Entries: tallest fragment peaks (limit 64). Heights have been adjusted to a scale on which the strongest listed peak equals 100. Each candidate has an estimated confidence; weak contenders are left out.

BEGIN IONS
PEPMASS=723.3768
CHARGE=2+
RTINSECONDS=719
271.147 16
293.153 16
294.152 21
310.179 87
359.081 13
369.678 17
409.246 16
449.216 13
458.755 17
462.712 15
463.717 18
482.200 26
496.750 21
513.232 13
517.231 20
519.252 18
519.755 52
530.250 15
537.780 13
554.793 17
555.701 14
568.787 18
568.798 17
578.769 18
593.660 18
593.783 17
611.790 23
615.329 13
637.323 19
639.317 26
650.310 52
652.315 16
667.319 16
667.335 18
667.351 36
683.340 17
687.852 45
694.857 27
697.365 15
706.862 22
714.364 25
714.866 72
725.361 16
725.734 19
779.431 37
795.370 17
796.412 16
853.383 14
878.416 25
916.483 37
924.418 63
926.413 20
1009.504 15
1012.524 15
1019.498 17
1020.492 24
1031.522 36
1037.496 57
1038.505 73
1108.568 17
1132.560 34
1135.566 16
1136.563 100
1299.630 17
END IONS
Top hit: AK[GG]TDHGAEIVYK
Confidence in the match: highly likely
Not ruled out: -
PTMs: a diglycine remnant of ubiquitin on K2; Chemical formula: C63H100N18O21; Theoretical neutral mass: 1444.7310 Da; Precursor error: +5.5 ppm; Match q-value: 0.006; Species: Homo sapiens; Measured neutral mass: 1444.739 Da; Order not fixed by the main ion series: G6-A7
Labelled peaks: b10 1136.56; y2 310.18; b9+i 1038.51; prec-17^2 714.87; b8 924.42; b9 1037.50; b11^2 650.31; y11^2 687.85; y8 916.48; y7 779.43; y9 1031.52; y10 1132.56; a5 639.32; prec-18^2 714.36; b9-17 1020.49; b9^2 519.25; b10^2 568.79; b9-18 1019.50; b11 1299.63; a10 1108.57; y8^2 458.76; b7 795.37; b5 667.32; y2-17 293.15; y3 409.25; a9 1009.50; b4 530.25; b8^2 462.71; b4-17 513.23

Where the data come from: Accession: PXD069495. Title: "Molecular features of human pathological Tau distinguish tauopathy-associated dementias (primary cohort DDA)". The sample material stems from Homo sapiens. Sample details: material: cerebral cortex; clinical group: Alzheimer disease; extract: sarkosyl-insoluble fraction. Proteins were subjected to digestion with trypsin. Tandem mass spectra were obtained on timsTOF Pro.